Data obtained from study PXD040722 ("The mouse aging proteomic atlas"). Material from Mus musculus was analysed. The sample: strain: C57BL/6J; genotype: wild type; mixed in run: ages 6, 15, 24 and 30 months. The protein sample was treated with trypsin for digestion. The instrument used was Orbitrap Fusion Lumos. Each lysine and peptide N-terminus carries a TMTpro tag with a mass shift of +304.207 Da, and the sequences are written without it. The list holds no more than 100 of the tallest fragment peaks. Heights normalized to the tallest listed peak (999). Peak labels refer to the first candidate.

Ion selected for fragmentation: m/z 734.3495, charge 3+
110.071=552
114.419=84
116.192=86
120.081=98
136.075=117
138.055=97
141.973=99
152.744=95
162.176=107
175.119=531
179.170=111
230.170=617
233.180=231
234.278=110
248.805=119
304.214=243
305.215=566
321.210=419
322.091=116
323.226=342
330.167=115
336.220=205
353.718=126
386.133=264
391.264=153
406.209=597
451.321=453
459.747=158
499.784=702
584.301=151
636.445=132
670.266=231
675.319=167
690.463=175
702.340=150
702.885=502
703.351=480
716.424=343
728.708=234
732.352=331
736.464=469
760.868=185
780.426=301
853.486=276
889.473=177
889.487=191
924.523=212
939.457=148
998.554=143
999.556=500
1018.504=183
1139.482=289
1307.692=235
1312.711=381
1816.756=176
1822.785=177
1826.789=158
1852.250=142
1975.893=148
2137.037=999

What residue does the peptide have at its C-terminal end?
Arginine [R].

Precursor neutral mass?
Computed: 2200.027 Da. Method: (m/z − 1.00728) × 3.

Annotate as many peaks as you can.
175.119 -> y1, 304.214 -> y2(2+), 736.464 -> y3, 998.554 -> y5, 499.784 -> y5(2+), 703.351 -> y8(2+), 760.868 -> y9(2+), 732.352 -> b4-CH4SO, 1139.482 -> b7-CH4SO, 391.264 -> a1, 120.081 -> F immonium, 136.075 -> Y immonium, 305.215 -> intact tag

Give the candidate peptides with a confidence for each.
- NM[Oxidation]DDYEDFDEKR 0.99

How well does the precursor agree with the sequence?
Expected m/z 734.3486; deviation +1.2 ppm.